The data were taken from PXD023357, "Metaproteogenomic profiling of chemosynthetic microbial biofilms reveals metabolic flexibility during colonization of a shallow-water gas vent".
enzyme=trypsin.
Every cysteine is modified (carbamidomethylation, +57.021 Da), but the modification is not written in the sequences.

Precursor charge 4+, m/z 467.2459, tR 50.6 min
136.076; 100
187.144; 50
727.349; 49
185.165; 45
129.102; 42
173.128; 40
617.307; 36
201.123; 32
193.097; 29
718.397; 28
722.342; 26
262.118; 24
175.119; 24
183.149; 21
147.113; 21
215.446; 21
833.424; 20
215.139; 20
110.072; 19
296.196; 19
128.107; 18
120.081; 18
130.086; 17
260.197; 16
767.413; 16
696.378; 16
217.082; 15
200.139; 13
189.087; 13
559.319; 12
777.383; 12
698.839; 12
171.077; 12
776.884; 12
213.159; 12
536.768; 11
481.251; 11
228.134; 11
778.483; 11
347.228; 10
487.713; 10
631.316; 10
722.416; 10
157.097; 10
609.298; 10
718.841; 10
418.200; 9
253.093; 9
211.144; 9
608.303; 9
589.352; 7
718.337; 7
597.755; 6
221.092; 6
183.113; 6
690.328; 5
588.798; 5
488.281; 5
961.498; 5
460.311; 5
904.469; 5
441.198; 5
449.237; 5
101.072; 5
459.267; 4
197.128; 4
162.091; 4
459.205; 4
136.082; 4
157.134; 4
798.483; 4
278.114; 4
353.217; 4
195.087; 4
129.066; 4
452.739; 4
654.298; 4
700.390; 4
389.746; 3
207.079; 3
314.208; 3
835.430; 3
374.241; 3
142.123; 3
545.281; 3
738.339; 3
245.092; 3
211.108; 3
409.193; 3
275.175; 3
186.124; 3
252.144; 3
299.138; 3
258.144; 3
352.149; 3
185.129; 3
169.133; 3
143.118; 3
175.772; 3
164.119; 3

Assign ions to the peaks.
147.113 y1 +K, 260.197 y2 +L, 374.241 y3 +N, 488.281 y4 +N, 559.319 y5 +A, 696.378 y6 +H, 767.413 y7 +A, 904.469 y8 +H, 452.739 y8^2+, 961.498 y9 +G, 481.251 y9^2+, 545.281 y10^2+ +Q, 588.798 y11^2+ +S, 617.307 y12^2+ +G, 698.839 y13^2+ +Y, 727.349 y14^2+ +G, 776.884 y15^2+ +V, 833.424 y16^2+ +I, 201.123 b2 +VT, 314.208 b3 +I, 129.102 y1-H2O, 130.086 y1-NH3, 536.768 y10-NH3^2+, 608.303 y12-H2O^2+, 690.328 y13-NH3^2+, 718.841 y14-NH3^2+, 183.113 b2-H2O, 296.196 b3-H2O, 173.128 a2, 157.097 internal VG, 185.165 internal IV-CO, 187.144 internal TI-CO, 193.097 internal GY-CO, 195.087 internal GH, 197.128 internal TI-H2O, 200.139 internal NL-CO, 213.159 internal IV, 215.139 internal TI, 221.092 internal GY, 228.134 internal NL, 278.114 internal GYG, 101.072 imm. Q, 110.072 imm. H, 136.076 imm. Y, 777.383 y15^2+ 13C

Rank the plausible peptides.
#1 VTIVGYGSQGHAHANNLK [0.99]